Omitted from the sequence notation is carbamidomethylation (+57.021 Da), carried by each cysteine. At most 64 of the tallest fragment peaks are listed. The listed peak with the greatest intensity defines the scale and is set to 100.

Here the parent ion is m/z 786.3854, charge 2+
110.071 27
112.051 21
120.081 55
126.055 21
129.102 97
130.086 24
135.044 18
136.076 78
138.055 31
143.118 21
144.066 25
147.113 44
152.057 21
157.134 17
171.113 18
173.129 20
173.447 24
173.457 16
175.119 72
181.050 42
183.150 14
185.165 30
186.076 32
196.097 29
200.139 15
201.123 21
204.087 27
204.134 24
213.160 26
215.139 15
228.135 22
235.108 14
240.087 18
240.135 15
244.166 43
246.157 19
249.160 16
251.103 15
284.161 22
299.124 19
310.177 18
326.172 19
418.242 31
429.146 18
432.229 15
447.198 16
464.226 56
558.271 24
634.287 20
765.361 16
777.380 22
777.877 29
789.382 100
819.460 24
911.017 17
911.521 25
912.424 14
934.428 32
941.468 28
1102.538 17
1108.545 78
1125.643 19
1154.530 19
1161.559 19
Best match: YSGRPVFSMEAATR
Confidence: 90%
Modifications: none; Chemical formula: C68H106N20O21S; Mass error: +0.0 ppm; Bond coverage: 6 of 13
Peak labels: y1 (175.119), y4 (418.242), y7 (765.361), y8 (912.424), y10 (1108.545), b2 (251.103), b4 (464.226), b10 (1154.530), b4-NH3 (447.198), p-H2O++ (777.380), p-NH3++ (777.877), Imm-F (120.081), Imm-Y (136.076)

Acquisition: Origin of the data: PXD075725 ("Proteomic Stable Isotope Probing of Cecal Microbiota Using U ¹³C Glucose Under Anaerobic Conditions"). Sample conditions: organism: mouse cecal microbiota; treatment: 100% U-13C glucose labelling; medium: deoxygenated M9 medium with 0.3 g/L sodium thioglycolate; setting: anaerobic incubation. The proteins had been digested by trypsin. Which instrument and fragmentation? Orbitrap Fusion Lumos and HCD.